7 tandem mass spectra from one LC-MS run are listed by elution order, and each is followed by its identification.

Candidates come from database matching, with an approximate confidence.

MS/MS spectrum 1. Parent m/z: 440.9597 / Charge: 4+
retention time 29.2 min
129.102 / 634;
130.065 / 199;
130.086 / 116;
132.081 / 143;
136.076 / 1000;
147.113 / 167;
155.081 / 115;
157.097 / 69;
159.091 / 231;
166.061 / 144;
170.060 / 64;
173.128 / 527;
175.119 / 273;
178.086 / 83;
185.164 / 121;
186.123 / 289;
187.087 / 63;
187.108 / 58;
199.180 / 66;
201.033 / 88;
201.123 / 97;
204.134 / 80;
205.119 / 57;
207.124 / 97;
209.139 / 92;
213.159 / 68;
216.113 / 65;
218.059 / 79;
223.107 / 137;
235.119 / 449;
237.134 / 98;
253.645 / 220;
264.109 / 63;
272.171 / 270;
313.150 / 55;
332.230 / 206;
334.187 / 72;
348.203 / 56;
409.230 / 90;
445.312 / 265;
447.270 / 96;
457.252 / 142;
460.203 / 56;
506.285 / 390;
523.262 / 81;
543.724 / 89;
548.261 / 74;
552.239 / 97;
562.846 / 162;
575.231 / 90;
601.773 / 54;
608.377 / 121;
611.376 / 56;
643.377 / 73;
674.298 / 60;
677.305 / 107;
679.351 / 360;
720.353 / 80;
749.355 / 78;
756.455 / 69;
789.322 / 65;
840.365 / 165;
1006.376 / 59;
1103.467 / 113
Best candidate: GC(+57.02)DSKEDVDFYLGKK (confidence 90%)
Peak identities:
- y1-18, 129.102
- y1-17, 130.086
- Imm-Y, 136.076
- y1, 147.113
- b2, 218.059
- y3, 332.230
- y4, 445.312
- internal-DSKE, 460.203
- y5, 608.377
- b9, 1006.376

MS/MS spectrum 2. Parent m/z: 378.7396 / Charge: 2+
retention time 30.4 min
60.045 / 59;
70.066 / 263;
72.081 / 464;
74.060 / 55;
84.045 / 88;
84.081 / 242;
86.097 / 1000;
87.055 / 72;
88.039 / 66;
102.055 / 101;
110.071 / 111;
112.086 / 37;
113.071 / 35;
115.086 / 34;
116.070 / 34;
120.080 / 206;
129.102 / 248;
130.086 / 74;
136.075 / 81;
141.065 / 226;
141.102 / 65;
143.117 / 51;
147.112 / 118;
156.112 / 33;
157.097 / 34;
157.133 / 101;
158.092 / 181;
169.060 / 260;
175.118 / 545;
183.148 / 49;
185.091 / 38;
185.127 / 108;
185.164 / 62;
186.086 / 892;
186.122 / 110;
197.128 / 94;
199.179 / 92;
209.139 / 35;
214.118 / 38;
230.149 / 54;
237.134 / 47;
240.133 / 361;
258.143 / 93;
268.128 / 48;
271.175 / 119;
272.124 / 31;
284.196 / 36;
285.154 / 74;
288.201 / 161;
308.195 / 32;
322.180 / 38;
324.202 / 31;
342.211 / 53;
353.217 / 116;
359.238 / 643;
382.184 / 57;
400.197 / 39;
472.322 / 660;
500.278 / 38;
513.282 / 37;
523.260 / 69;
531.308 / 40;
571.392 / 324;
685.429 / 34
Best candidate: ANVLALR (confidence 99%)
Peak identities:
- Imm-V, 72.081
- Imm-L/I, 86.097
- Imm-N, 87.055
- Imm-R-17, 112.086
- internal-LA-28, 157.133
- a2, 158.092
- b2-17, 169.060
- y1, 175.118
- internal-LA, 185.127
- b2, 186.086
- internal-NV-28, 186.122
- internal-NV, 214.118
- b3-17, 268.128
- y2-17, 271.175
- internal-VLA, 284.196
- b3, 285.154
- y2, 288.201
- y3-17, 342.211
- y3, 359.238
- y4, 472.322
- y5, 571.392
- y6, 685.429

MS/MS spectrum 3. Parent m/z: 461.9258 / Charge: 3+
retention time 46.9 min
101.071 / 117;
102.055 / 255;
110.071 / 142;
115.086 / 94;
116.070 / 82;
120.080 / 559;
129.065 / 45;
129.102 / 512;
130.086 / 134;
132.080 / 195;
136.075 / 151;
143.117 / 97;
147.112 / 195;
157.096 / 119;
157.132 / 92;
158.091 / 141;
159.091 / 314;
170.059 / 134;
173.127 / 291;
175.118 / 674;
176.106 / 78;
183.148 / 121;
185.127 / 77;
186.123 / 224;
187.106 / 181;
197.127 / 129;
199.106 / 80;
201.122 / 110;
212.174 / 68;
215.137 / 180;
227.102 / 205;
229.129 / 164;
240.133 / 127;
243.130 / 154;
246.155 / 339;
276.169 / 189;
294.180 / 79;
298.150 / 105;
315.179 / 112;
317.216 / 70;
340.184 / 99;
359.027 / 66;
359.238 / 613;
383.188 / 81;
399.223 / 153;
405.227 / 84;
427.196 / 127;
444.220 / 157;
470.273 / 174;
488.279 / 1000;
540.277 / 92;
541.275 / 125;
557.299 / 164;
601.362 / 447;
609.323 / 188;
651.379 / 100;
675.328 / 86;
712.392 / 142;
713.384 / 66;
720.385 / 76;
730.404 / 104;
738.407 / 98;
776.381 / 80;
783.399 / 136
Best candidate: WKELPEIELAR (confidence 99%)
Peak identities:
- Imm-E, 102.055
- internal-LA-28, 157.132
- y1-17, 158.091
- Imm-W, 159.091
- y1, 175.118
- internal-LA, 185.127
- internal-PE-28, 199.106
- internal-EL-28, 215.137
- internal-PE, 227.102
- y2-17, 229.129
- internal-EL, 243.130
- y2, 246.155
- b2-17, 298.150
- b2, 315.179
- internal-ELP, 340.184
- y3, 359.238
- y7-18(2+), 405.227
- b3-17, 427.196
- b3, 444.220
- y4-18, 470.273
- y4, 488.279
- b4-17, 540.277
- b4, 557.299
- y5, 601.362
- y6-18, 712.392
- y6-17, 713.384
- y6, 730.404
- b6, 783.399

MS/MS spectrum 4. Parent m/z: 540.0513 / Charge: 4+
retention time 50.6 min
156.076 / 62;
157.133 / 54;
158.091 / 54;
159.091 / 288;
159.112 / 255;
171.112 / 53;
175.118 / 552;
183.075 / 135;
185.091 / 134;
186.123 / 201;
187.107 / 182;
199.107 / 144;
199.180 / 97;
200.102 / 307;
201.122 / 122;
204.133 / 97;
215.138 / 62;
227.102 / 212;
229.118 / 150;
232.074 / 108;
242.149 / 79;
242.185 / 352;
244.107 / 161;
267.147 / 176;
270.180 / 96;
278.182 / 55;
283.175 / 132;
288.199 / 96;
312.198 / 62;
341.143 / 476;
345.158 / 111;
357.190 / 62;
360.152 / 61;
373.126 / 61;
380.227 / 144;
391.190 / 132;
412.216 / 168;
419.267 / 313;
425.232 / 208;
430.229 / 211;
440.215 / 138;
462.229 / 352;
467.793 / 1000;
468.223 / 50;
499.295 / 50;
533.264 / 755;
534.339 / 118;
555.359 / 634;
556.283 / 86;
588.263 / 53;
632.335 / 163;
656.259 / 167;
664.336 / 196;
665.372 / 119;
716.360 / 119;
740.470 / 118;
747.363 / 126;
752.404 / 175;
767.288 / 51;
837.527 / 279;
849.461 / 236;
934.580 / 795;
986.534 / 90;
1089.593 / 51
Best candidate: AQIGWVEPENVPPGKPGLLR (confidence 90%)
Peak identities:
- y1-17, 158.091
- Imm-W, 159.091
- y1, 175.118
- b2-17, 183.075
- b2, 200.102
- y5(2+), 278.182
- internal-PGK, 283.175
- y2, 288.199
- y9(3+), 312.198
- internal-PEN, 341.143
- internal-IGW, 357.190
- internal-PPGK, 380.227
- y8(2+), 419.267
- y9(2+), 467.793
- y5, 555.359
- b5, 556.283
- y7, 740.470
- y8, 837.527
- y9, 934.580

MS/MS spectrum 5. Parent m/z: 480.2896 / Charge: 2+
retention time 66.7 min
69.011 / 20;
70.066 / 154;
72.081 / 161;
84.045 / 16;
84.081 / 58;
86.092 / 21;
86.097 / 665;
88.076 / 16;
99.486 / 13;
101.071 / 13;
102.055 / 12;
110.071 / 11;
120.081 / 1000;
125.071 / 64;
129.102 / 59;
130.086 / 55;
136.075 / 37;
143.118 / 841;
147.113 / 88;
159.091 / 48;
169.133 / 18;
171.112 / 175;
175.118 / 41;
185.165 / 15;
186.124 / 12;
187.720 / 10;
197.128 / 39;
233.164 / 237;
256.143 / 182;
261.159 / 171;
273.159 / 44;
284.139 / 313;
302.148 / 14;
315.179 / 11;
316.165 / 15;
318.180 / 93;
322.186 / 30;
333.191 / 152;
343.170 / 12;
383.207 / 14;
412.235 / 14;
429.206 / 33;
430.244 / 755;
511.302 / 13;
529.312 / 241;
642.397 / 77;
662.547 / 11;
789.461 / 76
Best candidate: GLFLVPWK (confidence 99%)
Peak identities:
- Imm-P, 70.066
- Imm-V, 72.081
- Imm-K-17, 84.081
- Imm-L/I, 86.097
- Imm-F, 120.081
- y1-18, 129.102
- y1-17, 130.086
- a2, 143.118
- y1, 147.113
- Imm-W, 159.091
- internal-VP-28, 169.133
- b2, 171.112
- internal-VP, 197.128
- internal-LF-28, 233.164
- internal-PW-28, 256.143
- internal-LF, 261.159
- internal-PW, 284.139
- y2-18, 315.179
- y2-17, 316.165
- b3, 318.180
- y2, 333.191
- internal-VPW, 383.207
- y3-18, 412.235
- y3, 430.244
- y4-18, 511.302
- y4, 529.312
- y5, 642.397
- y6, 789.461

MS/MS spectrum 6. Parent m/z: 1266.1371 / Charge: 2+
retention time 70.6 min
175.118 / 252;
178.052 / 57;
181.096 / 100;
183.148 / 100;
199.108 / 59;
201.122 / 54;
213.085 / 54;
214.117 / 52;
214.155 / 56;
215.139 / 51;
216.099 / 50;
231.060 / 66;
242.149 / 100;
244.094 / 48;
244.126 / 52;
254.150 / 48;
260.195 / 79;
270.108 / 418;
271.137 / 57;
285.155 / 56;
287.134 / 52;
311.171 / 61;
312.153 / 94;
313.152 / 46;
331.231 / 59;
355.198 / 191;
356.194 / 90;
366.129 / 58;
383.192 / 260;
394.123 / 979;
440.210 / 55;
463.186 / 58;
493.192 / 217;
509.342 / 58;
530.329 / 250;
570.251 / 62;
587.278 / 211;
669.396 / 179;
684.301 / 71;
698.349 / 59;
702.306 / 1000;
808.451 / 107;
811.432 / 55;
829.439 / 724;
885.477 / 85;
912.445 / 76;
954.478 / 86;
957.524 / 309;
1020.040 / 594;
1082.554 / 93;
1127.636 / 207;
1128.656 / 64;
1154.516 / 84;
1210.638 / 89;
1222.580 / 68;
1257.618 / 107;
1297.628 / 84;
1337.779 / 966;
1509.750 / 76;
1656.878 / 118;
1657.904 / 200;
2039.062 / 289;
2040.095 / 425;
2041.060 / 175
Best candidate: DDYVPGDIGFDPLGLKPSDAQALK (confidence 99%)
Peak identities:
- internal-DP, 213.085
- b2, 231.060
- internal-VPG, 254.150
- y2, 260.195
- internal-PGD, 270.108
- internal-AQA, 271.137
- y3, 331.231
- a3, 366.129
- internal-PGDI, 383.192
- b3, 394.123
- internal-PGDIG, 440.210
- b4, 493.192
- internal-PLGLK, 509.342
- y5, 530.329
- internal-PSDAQA, 570.251
- internal-PGDIGF, 587.278
- y13(2+), 669.396
- y8-18, 811.432
- y8, 829.439
- y17(2+), 885.477
- y9, 957.524
- y20(2+), 1020.040
- y11, 1127.636
- p-17(2+), 1257.618
- y13, 1337.779
- y16, 1656.878
- y20, 2039.062

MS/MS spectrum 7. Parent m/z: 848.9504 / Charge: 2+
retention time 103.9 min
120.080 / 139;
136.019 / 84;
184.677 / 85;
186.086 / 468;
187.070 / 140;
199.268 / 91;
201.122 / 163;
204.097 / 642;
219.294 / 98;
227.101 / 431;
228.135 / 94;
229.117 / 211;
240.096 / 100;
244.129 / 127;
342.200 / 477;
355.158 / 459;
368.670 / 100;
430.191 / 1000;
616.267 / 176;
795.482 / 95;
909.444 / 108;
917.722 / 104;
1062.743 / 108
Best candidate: DLLLQVLNTAWPEQG (confidence 90%)
Peak identities:
- y2-18, 186.086
- y2-17, 187.070
- a2, 201.122
- y2, 204.097
- internal-PE, 227.101
- b2, 229.117
- b3, 342.200
- internal-PEQ, 355.158
- y4, 430.191
- y5, 616.267

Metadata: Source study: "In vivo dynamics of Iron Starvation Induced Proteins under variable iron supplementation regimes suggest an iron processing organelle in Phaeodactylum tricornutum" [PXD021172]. The origin of the sample is Phaeodactylum tricornutum. Experimental condition: material: cells. Proteolysis was carried out with trypsin. Instrument for these spectra: Q Exactive Plus.